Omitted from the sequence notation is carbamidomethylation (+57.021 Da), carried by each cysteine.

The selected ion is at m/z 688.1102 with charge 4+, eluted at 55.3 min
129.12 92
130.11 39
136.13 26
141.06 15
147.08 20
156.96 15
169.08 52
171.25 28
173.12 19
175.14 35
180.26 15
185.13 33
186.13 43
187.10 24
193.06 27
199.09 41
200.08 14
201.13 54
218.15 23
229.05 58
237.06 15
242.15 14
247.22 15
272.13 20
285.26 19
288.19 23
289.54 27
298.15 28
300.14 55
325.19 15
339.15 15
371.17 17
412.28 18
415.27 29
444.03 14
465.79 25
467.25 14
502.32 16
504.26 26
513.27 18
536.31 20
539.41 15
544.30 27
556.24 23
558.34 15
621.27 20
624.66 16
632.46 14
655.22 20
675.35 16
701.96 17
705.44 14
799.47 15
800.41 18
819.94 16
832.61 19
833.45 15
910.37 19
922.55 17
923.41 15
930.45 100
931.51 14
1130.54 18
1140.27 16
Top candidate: TGKPGHVLPAEIAESAPTAGLMQTSSAK [good]
Elemental formula: C118H197N33O40S
Calculated monoisotopic mass: 2748.4116 Da
Precursor error: +0.0 ppm
Matched intensity: 21%
Backbone bonds with an ion: 8 of 27
Organism: Mycolicibacterium smegmatis
Peak assignments: 147.08 -> y1 +K, 218.15 -> y2 +A, 247.22 -> y5(2+) +TSS, 621.27 -> y6 +Q, 922.55 -> y9 +GLM, 675.35 -> y14(2+), 339.15 -> b7(2+), 544.30 -> b11(2+), 129.12 -> y1-18, 201.13 -> y2-17, 288.19 -> y3-17, 141.06 -> b2-18

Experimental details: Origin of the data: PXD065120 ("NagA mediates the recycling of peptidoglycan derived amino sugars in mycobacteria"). Organism: Mycolicibacterium smegmatis. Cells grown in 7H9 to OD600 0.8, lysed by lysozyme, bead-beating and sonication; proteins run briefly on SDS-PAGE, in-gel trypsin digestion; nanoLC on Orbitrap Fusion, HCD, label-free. Recorded for this sample: material: whole cells; medium: Middlebrook 7H9; time: mid-exponential phase (OD600 0.8); genotype: nagA deletion mutant. Digestion: trypsin. Recorded on Orbitrap Fusion. Fragment m/z values are accurate only to about 0.5.